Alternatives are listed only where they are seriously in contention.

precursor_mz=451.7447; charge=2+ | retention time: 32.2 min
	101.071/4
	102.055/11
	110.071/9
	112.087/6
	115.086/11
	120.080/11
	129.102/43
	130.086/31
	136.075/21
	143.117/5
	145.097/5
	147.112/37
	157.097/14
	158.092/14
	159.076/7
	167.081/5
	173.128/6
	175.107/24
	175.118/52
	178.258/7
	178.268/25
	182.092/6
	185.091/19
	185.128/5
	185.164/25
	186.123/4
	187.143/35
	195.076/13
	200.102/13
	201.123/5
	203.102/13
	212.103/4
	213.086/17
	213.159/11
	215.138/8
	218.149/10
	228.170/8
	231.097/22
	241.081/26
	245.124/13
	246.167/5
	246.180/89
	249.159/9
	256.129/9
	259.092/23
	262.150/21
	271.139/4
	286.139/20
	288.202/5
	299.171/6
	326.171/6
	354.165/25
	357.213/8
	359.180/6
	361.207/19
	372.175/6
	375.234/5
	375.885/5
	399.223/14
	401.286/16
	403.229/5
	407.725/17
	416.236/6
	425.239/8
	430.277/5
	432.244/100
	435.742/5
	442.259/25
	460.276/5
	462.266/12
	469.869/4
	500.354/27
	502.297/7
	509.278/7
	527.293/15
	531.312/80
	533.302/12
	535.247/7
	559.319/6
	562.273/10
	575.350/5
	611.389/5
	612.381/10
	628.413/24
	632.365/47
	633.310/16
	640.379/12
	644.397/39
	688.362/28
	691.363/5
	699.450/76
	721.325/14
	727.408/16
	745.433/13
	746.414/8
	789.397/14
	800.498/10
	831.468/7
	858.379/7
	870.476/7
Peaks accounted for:
ion	m/z
y1	147.112
y2	246.180
y3	361.207
y4	432.244
y5	531.312
y6	644.397
b2	259.092
b3	372.175
y1-H2O	129.102
y1-NH3	130.086
y2-H2O	228.170
b2-H2O	241.081
b3-H2O	354.165
a1	102.055
a2	231.097
VAD internal	286.139
LVAD internal	399.223
Best candidate: EELVADVK (almost certain)
Mods: none | Formula: C39H67N9O15 | Precursor mass error: -0.9 ppm | Bonds covered: 6 of 7 | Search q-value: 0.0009 | Precursor neutral mass: 901.475 Da | Order not fixed by the main ion series: none
Probably mixed in: TTAQVLIR [z=2] - y1 175.118, b2 203.102, y2 288.202, y3 401.286, y4 500.354, y5 628.413, y6 699.450, y7 800.498

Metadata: Experimental condition: organism: Papio (baboon). Digest: trypsin. MS/MS on Orbitrap Fusion Lumos, fragmentation by HCD.